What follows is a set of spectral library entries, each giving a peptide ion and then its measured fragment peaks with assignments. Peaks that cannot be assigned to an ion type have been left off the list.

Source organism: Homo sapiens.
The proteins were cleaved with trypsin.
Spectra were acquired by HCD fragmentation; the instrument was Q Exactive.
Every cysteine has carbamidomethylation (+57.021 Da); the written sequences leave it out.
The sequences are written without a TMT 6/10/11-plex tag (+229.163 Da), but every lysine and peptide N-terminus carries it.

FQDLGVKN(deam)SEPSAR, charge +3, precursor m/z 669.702
(120.081;771) F immonium
(158.092;724) y(1)-NH3
(175.119;3491) y(1)
(230.170;10000) whole tag
(349.243;985) a(1)
(377.239;1438) b(1)
(413.213;1163) y(4)-NH3
(430.241;5952) y(4)
(505.298;756) b(2)
(559.803;433) y(8)^2
(620.324;4673) b(3)
(623.884;591) b(7)^2
(646.315;4614) y(6)
(681.396;2397) b(8)^2
(694.390;2825) y(11)^2
(724.910;629) b(9)^2
(751.901;498) y(12)^2
(761.343;274) y(7)
(789.432;2079) b(10)^2
(815.935;324) y(13)^2
(889.492;914) b(6)
(908.483;283) b(13)-NH3^2
Assignment confidence: 99%